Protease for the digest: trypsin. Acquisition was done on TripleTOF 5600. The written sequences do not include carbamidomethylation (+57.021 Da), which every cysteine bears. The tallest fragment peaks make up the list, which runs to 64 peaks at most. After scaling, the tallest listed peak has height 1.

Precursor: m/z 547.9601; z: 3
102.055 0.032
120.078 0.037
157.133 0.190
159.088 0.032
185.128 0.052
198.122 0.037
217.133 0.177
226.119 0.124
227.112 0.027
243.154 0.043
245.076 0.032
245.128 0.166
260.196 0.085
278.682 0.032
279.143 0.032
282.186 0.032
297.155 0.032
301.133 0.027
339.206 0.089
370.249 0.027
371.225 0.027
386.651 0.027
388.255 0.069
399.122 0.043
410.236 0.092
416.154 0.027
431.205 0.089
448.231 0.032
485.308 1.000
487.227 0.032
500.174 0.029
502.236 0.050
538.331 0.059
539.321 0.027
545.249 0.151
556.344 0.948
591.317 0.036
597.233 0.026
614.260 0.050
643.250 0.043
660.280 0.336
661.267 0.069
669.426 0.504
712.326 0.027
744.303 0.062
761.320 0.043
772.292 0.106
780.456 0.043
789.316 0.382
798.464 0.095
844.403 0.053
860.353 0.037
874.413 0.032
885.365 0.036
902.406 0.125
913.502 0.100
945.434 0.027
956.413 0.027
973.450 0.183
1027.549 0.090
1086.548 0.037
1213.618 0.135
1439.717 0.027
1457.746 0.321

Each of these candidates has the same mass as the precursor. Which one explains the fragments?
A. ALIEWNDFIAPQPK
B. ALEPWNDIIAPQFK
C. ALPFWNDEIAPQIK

Option C.

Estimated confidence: 0.99
Peaks accounted for:
| m/z | ion |
|---|---|
| 102.055 | imm(E) |
| 157.133 | a_2 |
| 185.128 | b_2 |
| 198.122 | int PQ-CO |
| 217.133 | int PF-CO |
| 226.119 | int PQ |
| 243.154 | y_4^2 |
| 245.076 | int DE |
| 245.128 | int PF |
| 260.196 | y_2 |
| 278.682 | y_5^2 |
| 282.186 | b_3 |
| 297.155 | int APQ |
| 371.225 | y_3-NH3 |
| 388.255 | y_3 |
| 416.154 | int WND |
| 431.205 | int PFW |
| 485.308 | y_4 |
| 539.321 | y_5-NH3 |
| 545.249 | int PFWN |
| 556.344 | y_5 |
| 660.280 | int PFWND |
| 669.426 | y_6 |
| 780.456 | y_7-H2O |
| 789.316 | int PFWNDE |
| 798.464 | y_7 |
| 844.403 | b_7 |
| 913.502 | y_8 |
| 956.413 | b_8-NH3 |
| 973.450 | b_8 |
| 1027.549 | y_9 |
| 1213.618 | y_10 |
| 1439.717 | y_12-H2O |
| 1457.746 | y_12 |